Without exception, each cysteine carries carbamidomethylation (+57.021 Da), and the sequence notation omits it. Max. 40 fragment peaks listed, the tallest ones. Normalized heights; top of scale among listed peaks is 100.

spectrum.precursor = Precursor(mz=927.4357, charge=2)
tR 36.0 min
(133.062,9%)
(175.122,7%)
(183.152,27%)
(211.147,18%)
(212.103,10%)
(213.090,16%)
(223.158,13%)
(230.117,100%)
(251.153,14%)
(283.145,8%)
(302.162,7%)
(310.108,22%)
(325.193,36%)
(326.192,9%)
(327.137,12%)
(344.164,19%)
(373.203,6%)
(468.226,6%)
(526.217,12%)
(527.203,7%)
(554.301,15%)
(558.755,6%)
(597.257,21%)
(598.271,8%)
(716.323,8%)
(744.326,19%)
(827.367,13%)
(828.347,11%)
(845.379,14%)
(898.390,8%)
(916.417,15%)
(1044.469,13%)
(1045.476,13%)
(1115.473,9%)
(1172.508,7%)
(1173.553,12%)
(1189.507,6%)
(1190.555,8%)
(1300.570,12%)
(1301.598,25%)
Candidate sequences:
- HLCDAFTAQAGQPINPN (99%)
Elemental formula: C79H120N24O26S; Calculated monoisotopic mass: 1852.8526 Da; Error: +2.3 ppm; Explained intensity: 75%; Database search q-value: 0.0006; Cleavage: one end was not made by the enzyme; Residues the ladder does not order: H1-L2, C3-D4, P13-I14
Marked peaks:
133.06: y(1)
183.15: PI-CO internal
211.15: PI internal
213.09: y(2)-NH3
223.16: a(2)
230.12: y(2)
251.15: b(2)
283.15: GQP internal
325.19: PIN internal
327.14: y(3)-NH3
344.16: y(3)
526.22: b(4)
554.30: y(5)
597.26: b(5)
716.32: a(6)
744.33: b(6)
827.37: b(7)-H2O
845.38: b(7)
898.39: b(8)-H2O
916.42: b(8)
1044.47: b(9)
1045.48: b(9) isotope
1115.47: b(10)
1172.51: b(11)
1300.57: b(12)

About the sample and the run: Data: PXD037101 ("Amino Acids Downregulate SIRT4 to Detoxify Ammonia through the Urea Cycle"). Organism(s): Mus musculus. Recorded for this sample: material: liver; extract: carbamyl-lysine peptide immunoenrichment. Proteolysis: trypsin. Instrument = Orbitrap Fusion Lumos; fragmentation = HCD.